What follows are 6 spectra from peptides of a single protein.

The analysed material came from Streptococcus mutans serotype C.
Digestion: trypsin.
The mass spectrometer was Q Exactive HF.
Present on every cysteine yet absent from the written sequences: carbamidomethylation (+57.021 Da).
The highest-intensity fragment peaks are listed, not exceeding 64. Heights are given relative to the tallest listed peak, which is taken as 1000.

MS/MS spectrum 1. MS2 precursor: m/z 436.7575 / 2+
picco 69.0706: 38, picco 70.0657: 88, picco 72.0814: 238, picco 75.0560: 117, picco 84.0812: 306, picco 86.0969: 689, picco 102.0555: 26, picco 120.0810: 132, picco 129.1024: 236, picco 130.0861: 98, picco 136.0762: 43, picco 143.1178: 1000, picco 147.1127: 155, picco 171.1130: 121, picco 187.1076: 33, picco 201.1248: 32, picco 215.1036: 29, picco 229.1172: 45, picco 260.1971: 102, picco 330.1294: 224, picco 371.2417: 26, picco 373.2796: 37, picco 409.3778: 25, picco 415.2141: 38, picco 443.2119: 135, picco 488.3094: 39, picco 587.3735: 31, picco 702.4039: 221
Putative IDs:
1) GIDVDIIK | 0.99
Peak identities:
| m/z | ion |
|---|---|
| 72.0814 | imm. V |
| 84.0812 | imm. K-NH3 |
| 86.0969 | imm. L/I |
| 129.1024 | y1-H2O |
| 130.0861 | y1-NH3 |
| 143.1178 | a2 |
| 147.1127 | y1 |
| 171.1130 | b2 |
| 187.1076 | int DV-CO |
| 201.1248 | int ID-CO |
| 215.1036 | int DV |
| 229.1172 | int ID |
| 260.1971 | y2 |
| 330.1294 | int DVD |
| 373.2796 | y3 |
| 443.2119 | int IDVD |
| 488.3094 | y4 |
| 587.3735 | y5 |
| 702.4039 | y6 |

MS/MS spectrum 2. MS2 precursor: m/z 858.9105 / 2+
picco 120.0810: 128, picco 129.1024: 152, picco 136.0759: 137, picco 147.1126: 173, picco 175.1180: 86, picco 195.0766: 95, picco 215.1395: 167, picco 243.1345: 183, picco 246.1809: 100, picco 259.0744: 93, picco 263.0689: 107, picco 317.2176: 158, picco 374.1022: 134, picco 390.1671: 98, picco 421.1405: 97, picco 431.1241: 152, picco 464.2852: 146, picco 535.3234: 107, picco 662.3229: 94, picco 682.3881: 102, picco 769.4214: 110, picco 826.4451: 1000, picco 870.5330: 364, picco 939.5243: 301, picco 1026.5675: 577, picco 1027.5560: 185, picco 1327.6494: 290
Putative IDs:
1) IEM(+15.99)DGESIGSFAFAVK | 0.99
Peak identities:
| m/z | ion |
|---|---|
| 120.0810 | imm. F |
| 129.1024 | y1-H2O |
| 147.1126 | y1 |
| 215.1395 | a2 |
| 243.1345 | b2 |
| 246.1809 | y2 |
| 263.0689 | int M(+15.99)D |
| 317.2176 | y3 |
| 390.1671 | b3 |
| 464.2852 | y4 |
| 535.3234 | y5 |
| 682.3881 | y6 |
| 769.4214 | y7 |
| 826.4451 | y8 |
| 939.5243 | y9 |
| 1026.5675 | y10 |
| 1327.6494 | y13 |

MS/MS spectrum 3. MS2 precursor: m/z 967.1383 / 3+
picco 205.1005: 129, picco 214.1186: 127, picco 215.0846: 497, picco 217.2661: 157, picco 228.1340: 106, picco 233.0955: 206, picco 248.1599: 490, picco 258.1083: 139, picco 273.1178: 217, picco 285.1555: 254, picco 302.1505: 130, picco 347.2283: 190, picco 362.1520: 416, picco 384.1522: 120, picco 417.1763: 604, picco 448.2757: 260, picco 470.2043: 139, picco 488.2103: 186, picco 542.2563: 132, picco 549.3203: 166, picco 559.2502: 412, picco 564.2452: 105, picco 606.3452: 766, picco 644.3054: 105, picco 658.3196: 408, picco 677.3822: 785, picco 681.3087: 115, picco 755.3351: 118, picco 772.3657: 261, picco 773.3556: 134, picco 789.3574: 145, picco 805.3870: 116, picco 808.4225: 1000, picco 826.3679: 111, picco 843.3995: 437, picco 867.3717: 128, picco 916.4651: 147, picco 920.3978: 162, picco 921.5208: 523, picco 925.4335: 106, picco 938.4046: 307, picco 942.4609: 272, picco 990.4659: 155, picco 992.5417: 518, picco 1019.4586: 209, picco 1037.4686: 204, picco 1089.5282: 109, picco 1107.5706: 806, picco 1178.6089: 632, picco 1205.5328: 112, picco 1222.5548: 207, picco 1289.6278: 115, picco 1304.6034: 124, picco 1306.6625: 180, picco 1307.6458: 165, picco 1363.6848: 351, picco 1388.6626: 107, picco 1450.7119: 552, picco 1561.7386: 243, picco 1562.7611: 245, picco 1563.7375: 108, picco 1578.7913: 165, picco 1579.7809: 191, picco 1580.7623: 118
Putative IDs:
1) MTFPGFDAAVNAVQSGQADALMAGTTVTK | 0.99
Peak identities:
| m/z | ion |
|---|---|
| 205.1005 | a2 |
| 214.1186 | int VN |
| 215.0846 | b2-H2O |
| 228.1340 | int VQ |
| 233.0955 | b2 |
| 248.1599 | y2 |
| 258.1083 | int DAA |
| 273.1178 | int QSG |
| 285.1555 | int AVN |
| 302.1505 | int FPG |
| 347.2283 | y3 |
| 362.1520 | b3-H2O |
| 417.1763 | int PGFD |
| 448.2757 | y4 |
| 488.2103 | int PGFDA |
| 549.3203 | y5 |
| 559.2502 | int PGFDAA |
| 606.3452 | y6 |
| 677.3822 | y7 |
| 681.3087 | b6 |
| 808.4225 | y8 |
| 867.3717 | b8 |
| 920.3978 | b9-H2O |
| 938.4046 | b9 |
| 992.5417 | y10 |
| 1019.4586 | b10-H2O |
| 1037.4686 | b10 |
| 1107.5706 | y11 |
| 1178.6089 | y12 |
| 1205.5328 | b12-NH3 |
| 1222.5548 | b12 |
| 1289.6278 | y13-NH3 |
| 1304.6034 | b13-NH3 |
| 1306.6625 | y13 |
| 1363.6848 | y14 |
| 1450.7119 | y15 |
| 1561.7386 | y16-NH3 |
| 1578.7913 | y16 |

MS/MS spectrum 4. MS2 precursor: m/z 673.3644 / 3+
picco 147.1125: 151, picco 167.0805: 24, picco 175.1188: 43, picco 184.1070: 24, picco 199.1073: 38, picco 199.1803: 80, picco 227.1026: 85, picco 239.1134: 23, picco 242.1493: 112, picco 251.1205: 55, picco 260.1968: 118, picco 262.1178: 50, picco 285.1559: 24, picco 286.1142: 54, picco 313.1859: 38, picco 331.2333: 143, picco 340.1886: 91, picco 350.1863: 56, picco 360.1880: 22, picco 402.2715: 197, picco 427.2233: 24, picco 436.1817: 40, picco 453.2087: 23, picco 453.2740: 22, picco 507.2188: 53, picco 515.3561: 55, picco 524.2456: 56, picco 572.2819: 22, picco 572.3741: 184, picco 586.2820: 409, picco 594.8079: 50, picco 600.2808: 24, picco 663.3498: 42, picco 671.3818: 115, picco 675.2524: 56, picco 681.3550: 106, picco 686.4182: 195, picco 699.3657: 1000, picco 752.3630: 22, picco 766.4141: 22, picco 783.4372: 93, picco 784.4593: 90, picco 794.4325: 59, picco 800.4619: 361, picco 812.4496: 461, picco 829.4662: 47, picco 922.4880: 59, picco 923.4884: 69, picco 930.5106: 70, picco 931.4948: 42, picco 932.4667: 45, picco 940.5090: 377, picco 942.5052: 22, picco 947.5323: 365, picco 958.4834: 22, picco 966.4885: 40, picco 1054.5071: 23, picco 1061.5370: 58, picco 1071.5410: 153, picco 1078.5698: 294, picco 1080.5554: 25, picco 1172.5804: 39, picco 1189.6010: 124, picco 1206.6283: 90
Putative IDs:
1) KGSSPELIQMFNNGLAALK | 0.99
Peak identities:
| m/z | ion |
|---|---|
| 147.1125 | y1 |
| 199.1073 | int PE-CO |
| 227.1026 | int PE |
| 242.1493 | int IQ |
| 260.1968 | y2 |
| 262.1178 | int FN |
| 285.1559 | int NGL |
| 286.1142 | int NNG |
| 313.1859 | int GLAA |
| 331.2333 | y3 |
| 340.1886 | int PEL |
| 350.1863 | b7 2+ |
| 360.1880 | b4 |
| 402.2715 | y4 |
| 515.3561 | y5 |
| 572.3741 | y6 |
| 586.2820 | b6 |
| 681.3550 | b7-H2O |
| 686.4182 | y7 |
| 699.3657 | b7 |
| 752.3630 | b14 2+ |
| 783.4372 | y8-NH3 |
| 784.4593 | a8 |
| 794.4325 | b8-H2O |
| 800.4619 | y8 |
| 812.4496 | b8 |
| 923.4884 | b9-NH3 |
| 930.5106 | y9-NH3 |
| 940.5090 | b9 |
| 947.5323 | y9 |
| 1061.5370 | y10-NH3 |
| 1071.5410 | b10 |
| 1078.5698 | y10 |
| 1189.6010 | y11-NH3 |
| 1206.6283 | y11 |

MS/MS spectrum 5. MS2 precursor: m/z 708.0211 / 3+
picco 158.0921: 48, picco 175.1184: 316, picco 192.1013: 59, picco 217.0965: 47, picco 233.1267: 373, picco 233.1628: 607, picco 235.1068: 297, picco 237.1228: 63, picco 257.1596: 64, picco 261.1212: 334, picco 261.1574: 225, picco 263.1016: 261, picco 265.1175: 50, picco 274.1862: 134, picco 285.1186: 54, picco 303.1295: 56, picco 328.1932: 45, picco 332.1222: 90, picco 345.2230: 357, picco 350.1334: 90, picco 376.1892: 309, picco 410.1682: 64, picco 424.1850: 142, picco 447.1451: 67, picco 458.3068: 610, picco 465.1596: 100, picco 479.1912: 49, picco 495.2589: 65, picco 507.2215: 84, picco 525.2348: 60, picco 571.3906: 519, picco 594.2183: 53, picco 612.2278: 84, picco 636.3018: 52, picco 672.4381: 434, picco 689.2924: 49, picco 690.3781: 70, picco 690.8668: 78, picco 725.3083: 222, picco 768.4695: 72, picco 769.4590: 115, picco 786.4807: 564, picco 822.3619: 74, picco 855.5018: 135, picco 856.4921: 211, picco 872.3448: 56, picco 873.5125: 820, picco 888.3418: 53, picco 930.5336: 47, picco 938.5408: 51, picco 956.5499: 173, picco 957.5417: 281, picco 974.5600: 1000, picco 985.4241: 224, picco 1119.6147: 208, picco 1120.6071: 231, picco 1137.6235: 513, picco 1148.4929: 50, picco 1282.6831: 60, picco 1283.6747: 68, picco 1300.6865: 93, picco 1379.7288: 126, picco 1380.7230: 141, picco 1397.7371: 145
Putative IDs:
1) IFDFSDPYYTSNTLLAVR | 0.99
Peak identities:
| m/z | ion |
|---|---|
| 158.0921 | y1-NH3 |
| 175.1184 | y1 |
| 217.0965 | int FS-H2O |
| 233.1267 | int PY-CO |
| 233.1628 | a2 |
| 235.1068 | int FS |
| 237.1228 | int YT-CO |
| 257.1596 | y2-NH3 |
| 261.1212 | int PY |
| 261.1574 | b2 |
| 263.1016 | int FD |
| 265.1175 | int YT |
| 274.1862 | y2 |
| 285.1186 | int TSN-H2O |
| 303.1295 | int TSN |
| 328.1932 | y3-NH3 |
| 332.1222 | int DFS-H2O |
| 345.2230 | y3 |
| 350.1334 | int DFS |
| 376.1892 | b3 |
| 410.1682 | int FDF |
| 424.1850 | int PYY |
| 458.3068 | y4 |
| 465.1596 | int DFSD |
| 525.2348 | int PYYT |
| 571.3906 | y5 |
| 672.4381 | y6 |
| 725.3083 | b6 |
| 768.4695 | y7-H2O |
| 769.4590 | y7-NH3 |
| 786.4807 | y7 |
| 822.3619 | b7 |
| 855.5018 | y8-H2O |
| 856.4921 | y8-NH3 |
| 873.5125 | y8 |
| 956.5499 | y9-H2O |
| 957.5417 | y9-NH3 |
| 974.5600 | y9 |
| 985.4241 | b8 |
| 1119.6147 | y10-H2O |
| 1137.6235 | y10 |
| 1148.4929 | b9 |
| 1282.6831 | y11-H2O |
| 1300.6865 | y11 |
| 1379.7288 | y12-H2O |
| 1380.7230 | y12-NH3 |
| 1397.7371 | y12 |

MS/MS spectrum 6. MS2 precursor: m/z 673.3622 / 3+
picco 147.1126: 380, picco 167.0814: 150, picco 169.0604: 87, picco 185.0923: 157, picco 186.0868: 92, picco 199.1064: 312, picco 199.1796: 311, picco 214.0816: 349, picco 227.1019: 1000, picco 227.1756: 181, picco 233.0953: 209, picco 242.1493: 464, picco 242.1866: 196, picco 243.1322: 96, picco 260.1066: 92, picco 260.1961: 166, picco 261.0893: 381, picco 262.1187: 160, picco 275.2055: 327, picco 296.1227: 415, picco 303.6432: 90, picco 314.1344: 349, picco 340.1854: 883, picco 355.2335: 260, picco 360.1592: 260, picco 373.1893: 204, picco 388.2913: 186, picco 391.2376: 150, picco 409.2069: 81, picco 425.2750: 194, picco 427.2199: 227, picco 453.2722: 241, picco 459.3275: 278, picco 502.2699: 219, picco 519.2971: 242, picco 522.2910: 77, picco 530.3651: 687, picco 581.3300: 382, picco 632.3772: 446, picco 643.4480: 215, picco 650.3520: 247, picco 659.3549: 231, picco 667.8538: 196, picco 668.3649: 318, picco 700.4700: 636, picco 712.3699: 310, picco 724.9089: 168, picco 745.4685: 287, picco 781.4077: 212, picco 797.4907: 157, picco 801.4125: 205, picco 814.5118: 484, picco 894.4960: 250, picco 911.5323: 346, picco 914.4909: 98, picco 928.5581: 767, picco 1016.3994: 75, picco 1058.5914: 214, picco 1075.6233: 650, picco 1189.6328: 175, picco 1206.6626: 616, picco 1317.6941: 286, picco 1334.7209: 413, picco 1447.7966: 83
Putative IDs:
1) GSSPELIQMFNNGLAALKK | 0.99
Peak identities:
| m/z | ion |
|---|---|
| 147.1126 | y1 |
| 167.0814 | int SP-H2O |
| 185.0923 | int SP |
| 199.1064 | int PE-CO |
| 199.1796 | int LI-CO |
| 214.0816 | b3-H2O |
| 227.1019 | int PE |
| 227.1756 | int LI |
| 242.1493 | int IQ |
| 242.1866 | int LK |
| 243.1322 | int EL |
| 260.1066 | int QM |
| 262.1187 | int FN |
| 275.2055 | y2 |
| 296.1227 | int SPE-H2O |
| 314.1344 | int SPE |
| 340.1854 | int PEL |
| 355.2335 | int LIQ |
| 373.1893 | int IQM |
| 388.2913 | y3 |
| 427.2199 | int SPEL |
| 453.2722 | int PELI |
| 459.3275 | y4 |
| 530.3651 | y5 |
| 581.3300 | int PELIQ |
| 643.4480 | y6 |
| 659.3549 | y12-NH3 2+ |
| 700.4700 | y7 |
| 712.3699 | int PELIQM |
| 797.4907 | y8-NH3 |
| 814.5118 | y8 |
| 911.5323 | y9-NH3 |
| 928.5581 | y9 |
| 1058.5914 | y10-NH3 |
| 1075.6233 | y10 |
| 1189.6328 | y11-NH3 |
| 1206.6626 | y11 |
| 1317.6941 | y12-NH3 |
| 1334.7209 | y12 |
| 1447.7966 | y13 |

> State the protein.
ABC transporter substrate-binding protein/permease (IGS65_004085, A0AAX1K5A2).

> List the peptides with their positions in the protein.
GIDVDIIK (50-57), MTFPGFDAAVNAVQSGQADALMAGTTVTK (69-97), IEMDGESIGSFAFAVK (198-213), IFDFSDPYYTSNTLLAVR (349-366), KGSSPELIQMFNNGLAALK (461-479), GSSPELIQMFNNGLAALKK (462-480).

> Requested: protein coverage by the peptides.
They cover 12% of the protein, 91 of its 728 residues.